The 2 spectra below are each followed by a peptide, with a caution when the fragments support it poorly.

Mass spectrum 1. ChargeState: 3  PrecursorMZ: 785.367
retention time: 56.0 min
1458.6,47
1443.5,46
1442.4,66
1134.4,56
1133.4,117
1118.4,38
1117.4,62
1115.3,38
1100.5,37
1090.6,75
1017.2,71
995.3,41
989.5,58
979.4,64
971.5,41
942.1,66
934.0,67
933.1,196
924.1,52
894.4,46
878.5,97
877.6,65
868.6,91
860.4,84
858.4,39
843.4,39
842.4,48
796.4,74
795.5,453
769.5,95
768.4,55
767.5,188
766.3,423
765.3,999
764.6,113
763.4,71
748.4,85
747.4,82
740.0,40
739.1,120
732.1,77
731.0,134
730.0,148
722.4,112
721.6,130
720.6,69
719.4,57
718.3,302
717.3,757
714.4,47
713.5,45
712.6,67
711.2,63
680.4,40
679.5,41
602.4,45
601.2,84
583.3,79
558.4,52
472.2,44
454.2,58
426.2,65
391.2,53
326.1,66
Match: EDNIEM(ox)QGTVLETLPNTMFR [favoured] / EDNIEMQGTVLETLPNTM(ox)FR [outside chance]
Same sequence; the site is what is uncertain.
Peak labels under the best match: {"y6": 765.3, "y7": 878.5, "y8": 979.4, "y15^2": 877.6, "y16^2": 942.1, "b4": 472.2, "b5": 601.2, "b10": 1133.4, "b13^2": 739.1, "b14^2": 795.5, "y6-18": 747.4, "y7-18": 860.4, "y15-18^2": 868.6, "b4-18": 454.2, "b5-18": 583.3, "b7-18": 858.4, "b10-18^2": 558.4, "b13-18": 1458.6, "b13-18^2": 730.0, "b6 or y6-17": 748.4, "y16-18^2 or b8": 933.1, "y6 M+1": 766.3, "b10 M+1": 1134.4}

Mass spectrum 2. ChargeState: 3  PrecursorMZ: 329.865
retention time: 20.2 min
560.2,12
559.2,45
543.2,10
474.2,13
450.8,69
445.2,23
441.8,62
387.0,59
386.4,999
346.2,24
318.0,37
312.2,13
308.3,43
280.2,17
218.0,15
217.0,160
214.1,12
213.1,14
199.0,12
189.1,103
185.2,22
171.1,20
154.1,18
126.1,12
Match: SELVNVAKK [secure]
Bond coverage: 5 of 8
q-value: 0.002
Order taken from the database: L3-V4, A7-K9
Peak labels: {"y3": 346.2, "y4": 445.2, "y5": 559.2, "y7^2": 386.4, "y8^2": 450.8, "b2": 217.0, "b5": 543.2, "y8-18^2": 441.8, "a2": 189.1, "y5 M+1": 560.2}

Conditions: Conditions of this sample: material: in vitro translated Nanoluc protein. Protease used: trypsin. Recorded with CID fragmentation (instrument: LTQ Orbitrap Velos). The fragment scans are low resolution (about ±0.5 m/z).